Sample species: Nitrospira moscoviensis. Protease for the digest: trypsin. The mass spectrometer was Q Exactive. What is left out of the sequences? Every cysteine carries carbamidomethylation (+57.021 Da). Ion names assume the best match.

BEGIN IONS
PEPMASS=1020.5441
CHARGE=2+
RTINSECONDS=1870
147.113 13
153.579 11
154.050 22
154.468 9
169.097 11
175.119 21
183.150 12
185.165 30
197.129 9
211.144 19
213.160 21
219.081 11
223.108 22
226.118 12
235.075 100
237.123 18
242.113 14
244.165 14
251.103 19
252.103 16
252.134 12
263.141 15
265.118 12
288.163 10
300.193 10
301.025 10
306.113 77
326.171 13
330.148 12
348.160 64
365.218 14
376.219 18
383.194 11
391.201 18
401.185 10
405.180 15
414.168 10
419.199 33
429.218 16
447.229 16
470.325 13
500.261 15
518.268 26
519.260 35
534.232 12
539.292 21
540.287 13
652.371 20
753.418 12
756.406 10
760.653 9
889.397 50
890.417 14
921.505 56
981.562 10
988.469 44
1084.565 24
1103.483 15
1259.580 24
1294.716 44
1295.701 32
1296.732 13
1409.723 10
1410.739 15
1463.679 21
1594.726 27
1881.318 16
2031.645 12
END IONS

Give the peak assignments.
ion	m/z
int(SM[Oxidation]A)	306.113
y9	921.505
y12	1294.716
int(ISM[Oxidation]A)	419.199
a2	185.165
b5	518.268
y10	1084.565
b2	213.160
y5	539.292
y6	652.371
y4	376.219
b4-H2O	429.218
b4	447.229
b5-H2O	500.261
y1	147.113
int(IDP)	326.171
y7	753.418
y13	1409.723
b3	300.193

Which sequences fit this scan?
VISM[Oxidation]AIDPIYPATIYAGTK (prob. 99%)
Probably co-isolated: SM[Oxidation]LVMGFGVDVPTGDTNER/2 at m/z 1020.98, with y1 175.119, b2 235.075, b3 348.160, y9 988.469, y14 1463.679, y15 1594.726